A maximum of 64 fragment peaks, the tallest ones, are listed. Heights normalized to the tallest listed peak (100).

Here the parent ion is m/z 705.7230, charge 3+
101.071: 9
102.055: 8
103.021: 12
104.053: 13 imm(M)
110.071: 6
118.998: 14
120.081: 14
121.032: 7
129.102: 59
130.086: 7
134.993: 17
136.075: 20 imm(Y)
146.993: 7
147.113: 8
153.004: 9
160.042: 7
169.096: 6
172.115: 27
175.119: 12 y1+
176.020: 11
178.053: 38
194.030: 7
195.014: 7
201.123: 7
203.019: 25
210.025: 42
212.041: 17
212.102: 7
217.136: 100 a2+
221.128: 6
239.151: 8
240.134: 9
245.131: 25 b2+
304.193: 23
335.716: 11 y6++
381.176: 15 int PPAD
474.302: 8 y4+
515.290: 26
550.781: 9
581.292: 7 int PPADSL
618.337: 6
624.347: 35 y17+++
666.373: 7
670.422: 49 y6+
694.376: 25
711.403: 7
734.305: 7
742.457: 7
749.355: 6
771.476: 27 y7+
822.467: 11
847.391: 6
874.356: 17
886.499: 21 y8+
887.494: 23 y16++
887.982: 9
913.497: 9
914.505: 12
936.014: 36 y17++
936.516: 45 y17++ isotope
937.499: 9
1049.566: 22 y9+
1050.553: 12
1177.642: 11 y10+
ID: MIPPADSLLKYDTPVLVSR [99%]
PTMs: none | Monoisotopic mass: 2114.1446 Da | Precursor mass error: +1.2 ppm | Share of listed intensity explained: 44% | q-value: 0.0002 | Source protein: Axonemal dynein light intermediate polypeptide 1 (Dnali1, Q8BVN8) | Residues whose order the peaks leave open: M1-I2, P4-L9, P14-V15, L16-S18

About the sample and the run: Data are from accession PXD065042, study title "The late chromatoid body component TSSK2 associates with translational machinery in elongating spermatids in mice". Species of origin: Mus musculus. The study asks what the late chromatoid body does in elongating mouse spermatids, by identifying proteins that interact with its marker kinase TSSK2. TSSK2 complexes were immunoprecipitated from adult mouse testis lysate in two replicates and compared with a control mouse IgG immunoprecipitation by LC-MS/MS. The sample: strain: C57BL/6; material: testis lysate; treatment: anti-TSSK2 immunoprecipitation; extract: co-immunoprecipitation on Protein G beads. Proteins were proteolysed with trypsin. MS instrument: Q Exactive HF | fragmentation: HCD.